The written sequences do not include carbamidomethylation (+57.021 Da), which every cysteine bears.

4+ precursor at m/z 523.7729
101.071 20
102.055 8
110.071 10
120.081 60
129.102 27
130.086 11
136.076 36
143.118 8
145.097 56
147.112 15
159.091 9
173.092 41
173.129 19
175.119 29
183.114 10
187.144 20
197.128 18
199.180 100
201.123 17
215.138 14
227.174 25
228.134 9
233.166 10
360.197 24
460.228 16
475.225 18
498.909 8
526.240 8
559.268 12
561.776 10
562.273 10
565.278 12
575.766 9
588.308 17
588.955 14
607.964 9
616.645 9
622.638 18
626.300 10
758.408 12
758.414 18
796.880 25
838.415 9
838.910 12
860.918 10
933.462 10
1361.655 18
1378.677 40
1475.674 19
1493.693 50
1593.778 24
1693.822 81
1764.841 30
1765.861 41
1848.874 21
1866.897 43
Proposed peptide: ILTATVDNANVLLQIDNAR with a calcium ion in place of two protons (+37.947 Da); the site is not settled
Confidence: fairly high, 90%
From protein: Keratin, type I cytoskeletal 14 (KRT14, P02533)
Annotation: immonium Q = 101.071 | y1 = 175.119 | a2 = 199.180 | b2 = 227.174 | y3 = 360.197 | y4 = 475.225 | y5 = 588.308 | y14 2+ = 796.880 | y15-H2O 2+ = 838.415 | y15-NH3 2+ = 838.910 | y17 2+ = 933.462 | y13-H2O = 1475.674 | y13 = 1493.693 | y15 = 1693.822 | y16 = 1764.841 | y17-NH3 = 1848.874

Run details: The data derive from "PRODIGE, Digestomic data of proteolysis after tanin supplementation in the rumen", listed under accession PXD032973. The sample was taken from Medicago x varia. Digest: trypsin.